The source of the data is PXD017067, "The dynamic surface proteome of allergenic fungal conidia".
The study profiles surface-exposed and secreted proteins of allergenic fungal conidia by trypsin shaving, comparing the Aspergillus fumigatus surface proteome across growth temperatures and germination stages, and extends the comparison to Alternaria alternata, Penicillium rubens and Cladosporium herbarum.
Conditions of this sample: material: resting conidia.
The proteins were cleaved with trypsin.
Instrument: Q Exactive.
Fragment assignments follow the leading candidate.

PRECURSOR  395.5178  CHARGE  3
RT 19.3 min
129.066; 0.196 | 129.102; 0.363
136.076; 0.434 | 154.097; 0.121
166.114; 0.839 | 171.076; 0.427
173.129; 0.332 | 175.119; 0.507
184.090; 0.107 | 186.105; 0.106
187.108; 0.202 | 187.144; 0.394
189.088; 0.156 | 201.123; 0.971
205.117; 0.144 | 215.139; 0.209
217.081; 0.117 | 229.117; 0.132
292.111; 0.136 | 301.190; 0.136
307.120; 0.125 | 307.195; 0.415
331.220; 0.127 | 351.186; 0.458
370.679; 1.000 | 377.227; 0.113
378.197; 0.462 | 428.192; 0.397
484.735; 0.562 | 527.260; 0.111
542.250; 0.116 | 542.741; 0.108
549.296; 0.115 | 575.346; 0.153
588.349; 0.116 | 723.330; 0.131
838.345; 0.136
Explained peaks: 175.119: y1 +R, 331.220: y2 +R, 166.114: y2++, 370.679: y5++ +YMD, 428.192: y6++ +D, 484.735: y7++ +I, 542.250: y8++ +D, 217.081: b2 +TD, 723.330: y5-NH3, 838.345: y6-NH3, 189.088: a2, 201.123: int(DI-CO), 229.117: int(DI), 136.076: imm(Y)
Suggested sequence: TDIDYMDRR
Confidence: 99%
Modifications: none | Elemental formula: C48H77N15O18S | Explained intensity: 53% | Backbone bonds with an ion: 6 of 8 | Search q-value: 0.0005 | Precursor neutral mass: 1183.532 Da | Specificity: one end was not made by the enzyme | Residues whose order the peaks leave open: Y5-D7